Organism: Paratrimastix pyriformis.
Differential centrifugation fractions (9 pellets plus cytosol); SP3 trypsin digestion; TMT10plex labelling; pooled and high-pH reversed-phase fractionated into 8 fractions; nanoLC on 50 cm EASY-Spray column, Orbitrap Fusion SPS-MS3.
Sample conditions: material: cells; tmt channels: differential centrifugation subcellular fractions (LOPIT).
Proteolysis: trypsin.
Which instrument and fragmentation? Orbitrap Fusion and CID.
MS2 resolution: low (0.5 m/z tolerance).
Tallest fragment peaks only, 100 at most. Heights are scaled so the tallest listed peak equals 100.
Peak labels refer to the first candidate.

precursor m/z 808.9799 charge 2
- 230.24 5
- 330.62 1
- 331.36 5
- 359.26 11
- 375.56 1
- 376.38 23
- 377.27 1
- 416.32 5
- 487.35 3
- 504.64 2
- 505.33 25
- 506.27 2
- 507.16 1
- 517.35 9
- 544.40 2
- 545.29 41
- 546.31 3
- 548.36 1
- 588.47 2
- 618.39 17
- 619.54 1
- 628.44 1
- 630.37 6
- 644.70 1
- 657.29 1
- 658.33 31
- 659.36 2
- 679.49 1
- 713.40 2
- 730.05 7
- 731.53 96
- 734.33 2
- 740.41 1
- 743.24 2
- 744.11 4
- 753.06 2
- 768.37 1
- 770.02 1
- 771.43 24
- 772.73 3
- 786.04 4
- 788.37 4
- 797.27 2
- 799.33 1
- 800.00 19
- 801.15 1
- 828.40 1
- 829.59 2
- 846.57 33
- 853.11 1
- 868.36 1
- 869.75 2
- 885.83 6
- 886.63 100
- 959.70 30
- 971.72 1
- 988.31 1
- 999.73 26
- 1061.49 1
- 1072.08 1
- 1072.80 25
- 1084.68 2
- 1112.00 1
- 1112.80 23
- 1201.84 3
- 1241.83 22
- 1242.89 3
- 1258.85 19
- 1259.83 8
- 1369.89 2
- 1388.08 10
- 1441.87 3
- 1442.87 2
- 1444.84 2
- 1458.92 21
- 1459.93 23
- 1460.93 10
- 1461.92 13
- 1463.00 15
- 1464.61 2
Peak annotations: 376.38 y1, 505.33 y2, 618.39 y3, 731.53 y4, 846.57 y5, 959.70 y6, 1072.80 y7, 1201.84 y8, 1258.85 y9, 359.26 b1, 416.32 b2, 545.29 b3, 658.33 b4, 771.43 b5, 886.63 b6, 999.73 b7, 1112.80 b8, 1241.83 b9, 487.35 y2-H2O, 331.36 a1, 517.35 a3, 630.37 a4, 800.00 precursor-H2O(2+), 377.27 y1+i, 506.27 y2+i, 546.31 b3+i, 619.54 y3+i, 659.36 b4+i, 1242.89 b9+i, 1259.83 y9+i
Candidates: {"[+229.1629]-EGEIIDLIEK[+229.1629]": 0.99}
Elemental formula: C67[13C]8H127N13[15N]2O23; Theoretical neutral mass: 1615.9438 Da; Share of listed intensity explained: 77%; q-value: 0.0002; Protein: Dual adapter for phosphotyrosine and 3-phosphotyrosine and 3-phosphoinositide (PAPYR_9244, A0ABQ8UCJ1); Residues: 164-173; Taxon: Paratrimastix pyriformis; Order taken from the database: none